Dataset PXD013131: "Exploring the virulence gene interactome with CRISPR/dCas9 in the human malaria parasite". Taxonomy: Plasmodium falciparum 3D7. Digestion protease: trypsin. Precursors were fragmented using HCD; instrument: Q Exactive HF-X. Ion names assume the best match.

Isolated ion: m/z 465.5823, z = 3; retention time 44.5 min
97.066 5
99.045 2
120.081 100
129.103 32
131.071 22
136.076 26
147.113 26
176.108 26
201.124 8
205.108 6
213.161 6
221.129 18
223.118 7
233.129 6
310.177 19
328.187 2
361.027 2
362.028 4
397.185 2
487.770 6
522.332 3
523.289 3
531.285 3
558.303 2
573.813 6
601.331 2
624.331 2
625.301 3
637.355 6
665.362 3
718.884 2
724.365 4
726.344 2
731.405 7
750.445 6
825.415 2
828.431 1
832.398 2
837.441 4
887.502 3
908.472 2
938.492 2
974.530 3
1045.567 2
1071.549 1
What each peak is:
imm. F: 120.081
y(1)-H2O: 129.103
imm. Y: 136.076
y(1): 147.113
y(2): 310.177
a(2): 221.129
y(5): 637.355
internal VI: 213.161
y(8) 2+: 487.770
y(6): 750.445
y(10) 2+: 573.813
y(4): 522.332
y(9) 2+: 523.289
y(7): 887.502
y(8): 974.530
y(11) 2+: 624.331
internal IDV: 328.187
internal TASH: 397.185
y(9): 1045.567
Candidate peptides:
#1 FTTASHIDVIYK | 99%
Mass error: +0.6 ppm; Matched intensity: 68%; Cleavages seen: 10 of 11; Species: Plasmodium falciparum; Measured neutral mass: 1393.725 Da